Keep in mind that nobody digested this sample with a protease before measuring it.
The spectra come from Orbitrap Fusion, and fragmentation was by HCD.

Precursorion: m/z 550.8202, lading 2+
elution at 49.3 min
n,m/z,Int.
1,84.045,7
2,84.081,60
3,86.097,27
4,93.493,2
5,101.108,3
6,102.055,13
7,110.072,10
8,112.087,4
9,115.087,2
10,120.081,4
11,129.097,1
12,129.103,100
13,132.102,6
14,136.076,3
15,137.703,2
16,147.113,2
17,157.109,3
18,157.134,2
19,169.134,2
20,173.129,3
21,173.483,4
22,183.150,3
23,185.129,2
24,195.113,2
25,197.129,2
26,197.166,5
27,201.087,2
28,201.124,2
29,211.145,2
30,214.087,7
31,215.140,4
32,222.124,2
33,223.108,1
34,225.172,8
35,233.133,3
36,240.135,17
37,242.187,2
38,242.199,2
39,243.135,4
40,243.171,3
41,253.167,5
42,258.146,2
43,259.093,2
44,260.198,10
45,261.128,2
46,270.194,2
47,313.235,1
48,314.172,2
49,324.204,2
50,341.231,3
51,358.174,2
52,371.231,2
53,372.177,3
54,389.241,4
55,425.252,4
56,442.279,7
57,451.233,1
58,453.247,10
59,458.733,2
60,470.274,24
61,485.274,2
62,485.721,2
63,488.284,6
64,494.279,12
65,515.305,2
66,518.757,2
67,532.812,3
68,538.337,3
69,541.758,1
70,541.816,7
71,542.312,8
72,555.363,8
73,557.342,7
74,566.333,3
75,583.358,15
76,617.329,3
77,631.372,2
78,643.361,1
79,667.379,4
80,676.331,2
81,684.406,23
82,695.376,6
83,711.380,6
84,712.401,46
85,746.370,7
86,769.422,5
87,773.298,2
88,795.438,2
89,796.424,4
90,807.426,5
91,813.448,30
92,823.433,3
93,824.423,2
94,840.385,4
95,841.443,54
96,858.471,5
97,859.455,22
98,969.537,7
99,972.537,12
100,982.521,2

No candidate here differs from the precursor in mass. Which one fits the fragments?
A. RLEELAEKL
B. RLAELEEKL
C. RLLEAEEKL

B. Matched b and y ions: 8 for A, 12 for B and 9 for C.

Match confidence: very strong, 98%
Ion assignments: 84.045 is E-H2O immonium; 84.081 is K-NH3 immonium; 86.097 is L/I immonium; 101.108 is K immonium; 102.055 is E immonium; 112.087 is R-NH3 immonium; 132.102 is y1+; 242.187 is y2-H2O+; 242.199 is a2+; 243.171 is y2-NH3+; 253.167 is b2-NH3+; 260.198 is y2+; 270.194 is b2+; 313.235 is a3+; 314.172 is int LAE; 324.204 is b3-NH3+; 341.231 is b3+; 371.231 is y3-H2O+; 372.177 is int ELE; 389.241 is y3+; 442.279 is a4+; 453.247 is b4-NH3+; 470.274 is b4+; 485.274 is b8++; 541.816 is p-H2O++; 542.312 is p-NH3++; 555.363 is a5+; 566.333 is b5-NH3+; 583.358 is b5+; 631.372 is y5+; 684.406 is a6+; 695.376 is b6-NH3+; 712.401 is b6+; 813.448 is a7+; 823.433 is b7-H2O+; 824.423 is b7-NH3+; 841.443 is b7+; 969.537 is b8+